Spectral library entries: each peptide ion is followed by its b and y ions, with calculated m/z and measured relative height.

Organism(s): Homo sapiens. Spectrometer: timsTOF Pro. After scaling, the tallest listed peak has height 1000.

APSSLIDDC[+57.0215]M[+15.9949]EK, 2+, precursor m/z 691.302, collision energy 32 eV
456.245 [458] [b5];
698.248 [336] [y5];
813.275 [1000] [y6];
926.359 [76] [y7];
1126.475 [374] [y9];
1213.508 [603] [y10]

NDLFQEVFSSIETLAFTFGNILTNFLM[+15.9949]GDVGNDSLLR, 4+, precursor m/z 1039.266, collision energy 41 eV
343.161 [322] [b3];
717.389 [699] [y6];
747.331 [602] [b6];
774.410 [678] [y7];
890.949 [1000] [y16^2+];
1045.527 [287] [y10]

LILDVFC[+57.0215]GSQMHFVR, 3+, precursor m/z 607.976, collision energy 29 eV
227.175 [76] [b2];
274.187 [71] [y2];
340.259 [231] [b3];
409.211 [100] [y6^2+];
421.256 [463] [y3];
452.727 [202] [y7^2+];
455.286 [397] [b4];
481.237 [114] [y8^2+];
554.355 [125] [b5];
558.315 [147] [y4];
561.253 [713] [y9^2+];
634.787 [1000] [y10^2+];
684.321 [438] [y11^2+];
689.355 [356] [y5];
701.423 [94] [b6];
741.834 [397] [y12^2+];
774.871 [108] [b13^2+];
798.377 [588] [y13^2+];
817.414 [207] [y6];
854.919 [83] [y14^2+];
861.454 [84] [b7];
904.446 [231] [y7];
918.475 [85] [b8];
961.467 [292] [y8];
1005.507 [11] [b9];
1121.498 [333] [y9];
1268.566 [117] [y10]

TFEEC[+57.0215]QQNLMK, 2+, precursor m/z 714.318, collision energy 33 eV
278.153 [1000] [y2];
378.166 [412] [b3];
391.237 [332] [y3];
505.280 [519] [y4];
507.209 [535] [b4];
633.339 [112] [y5];
761.397 [668] [y6];
795.298 [262] [b6];
921.428 [241] [y7];
1050.471 [369] [y8];
1179.513 [422] [y9];
1281.524 [48] [b10]

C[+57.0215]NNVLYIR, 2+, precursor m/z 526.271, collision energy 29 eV
275.081 [184] [b2];
288.203 [85] [y2];
389.124 [210] [b3];
451.266 [299] [y3];
488.192 [210] [b4];
564.350 [1000] [y4];
601.276 [139] [b5];
663.419 [446] [y5];
777.462 [506] [y6];
891.505 [315] [y7]

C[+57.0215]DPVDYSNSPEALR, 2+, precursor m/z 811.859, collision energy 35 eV
276.065 [743] [b2];
288.203 [394] [y2];
359.240 [366] [y3];
373.118 [328] [b3];
472.186 [415] [b4];
488.283 [716] [y4];
585.336 [1000] [y5];
587.213 [765] [b5];
672.367 [995] [y6];
750.276 [366] [b6];
786.410 [350] [y7];
837.308 [361] [b7];
873.442 [503] [y8];
1036.506 [410] [y9];
1038.383 [279] [b9];
1151.533 [760] [y10];
1347.654 [208] [y12]

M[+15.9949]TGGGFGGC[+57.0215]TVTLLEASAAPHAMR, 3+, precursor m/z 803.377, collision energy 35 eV
249.090 [400] [b2];
306.158 [581] [y5^2+];
520.751 [919] [y10^2+];
567.223 [756] [b6];
577.293 [1000] [y11^2+];
611.308 [556] [y5];
624.245 [488] [b7];
681.266 [656] [b8];
682.345 [644] [y6];
753.382 [413] [y7];
840.414 [694] [y8];
911.452 [556] [y9];
921.453 [169] [y18^2+];
1023.498 [681] [y20^2+];
1040.494 [475] [y10];
1041.413 [363] [b11];
1142.461 [387] [b12]

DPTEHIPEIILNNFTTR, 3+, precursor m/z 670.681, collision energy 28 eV
276.167 [357] [y2];
377.214 [58] [y3];
433.230 [559] [y7^2+];
460.211 [662] [b8^2+];
489.772 [948] [y8^2+];
516.753 [1000] [b9^2+];
524.283 [448] [y4];
573.295 [390] [b10^2+];
580.236 [520] [b5];
629.838 [409] [b11^2+];
638.326 [636] [y5];
659.362 [721] [y11^2+];
686.859 [838] [b12^2+];
693.320 [253] [b6];
743.880 [727] [b13^2+];
752.369 [448] [y6];
865.453 [955] [y7];
918.462 [331] [b16^2+];
919.416 [792] [b8];
978.537 [604] [y8];
1032.500 [247] [b9];
1145.584 [714] [b10];
1317.716 [123] [y11]

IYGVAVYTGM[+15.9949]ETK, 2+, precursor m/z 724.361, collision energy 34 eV
277.155 [1000] [b2];
334.176 [395] [b3];
524.238 [457] [y4];
1015.477 [562] [y9];
1171.566 [420] [y11];
1301.608 [617] [b12]

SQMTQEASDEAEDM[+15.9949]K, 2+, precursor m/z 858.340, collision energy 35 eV
216.098 [814] [b2];
409.175 [266] [y3];
448.186 [508] [b4];
538.218 [387] [y4];
609.255 [1000] [y5];
705.287 [298] [b6];
738.297 [524] [y6];
776.324 [419] [b7];
940.356 [613] [y8];
1011.394 [419] [y9];
1140.436 [460] [y10];
1268.495 [194] [y11]

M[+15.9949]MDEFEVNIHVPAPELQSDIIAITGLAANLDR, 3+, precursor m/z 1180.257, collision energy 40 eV
588.310 [684] [y5];
659.347 [1000] [y6];
772.431 [239] [y7];
829.453 [436] [y8];
930.500 [598] [y9];
1043.584 [239] [y10]

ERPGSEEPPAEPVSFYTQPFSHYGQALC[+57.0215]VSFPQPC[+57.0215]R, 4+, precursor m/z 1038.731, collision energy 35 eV
329.160 [413] [y5^2+];
432.202 [440] [y3];
446.211 [446] [y7^2+];
495.745 [478] [y8^2+];
525.746 [652] [b10^2+];
590.267 [598] [b11^2+];
638.794 [424] [b12^2+];
656.300 [598] [b6];
657.314 [1000] [y5];
667.821 [543] [y11^2+];
688.328 [484] [b13^2+];
804.382 [326] [y6];
805.378 [364] [b15^2+];
886.910 [413] [b16^2+];
891.414 [283] [y7];
937.434 [446] [b17^2+];
990.483 [283] [y8];
1001.463 [440] [b18^2+];
1050.485 [484] [b10];
1075.999 [674] [y18^2+];
1123.524 [571] [b20^2+];
1150.513 [418] [y9];
1179.528 [342] [b11];
1501.701 [429] [b27^2+]

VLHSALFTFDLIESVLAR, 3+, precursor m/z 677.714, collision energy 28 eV
246.156 [310] [y2];
350.219 [476] [b3];
359.240 [300] [y3];
394.237 [1000] [y7^2+];
435.248 [495] [b8^2+];
458.309 [295] [y4];
508.288 [524] [b5];
508.293 [48] [y9^2+];
545.341 [571] [y5];
566.295 [638] [b10^2+];
621.372 [219] [b6];
622.837 [719] [b11^2+];
674.383 [667] [y6];
768.440 [133] [b7];
787.467 [281] [y7];
869.488 [105] [b8];
900.551 [548] [y8];
1015.578 [381] [y9];
1016.556 [314] [b9];
1131.583 [200] [b10];
1162.647 [238] [y10];
1244.667 [243] [b11];
1357.751 [43] [b12]

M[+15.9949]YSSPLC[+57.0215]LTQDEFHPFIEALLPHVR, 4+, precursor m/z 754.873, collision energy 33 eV
508.299 [1000] [y4];
695.307 [422] [b6];
714.909 [689] [y12^2+];
855.338 [457] [b7];
974.507 [552] [y16^2+]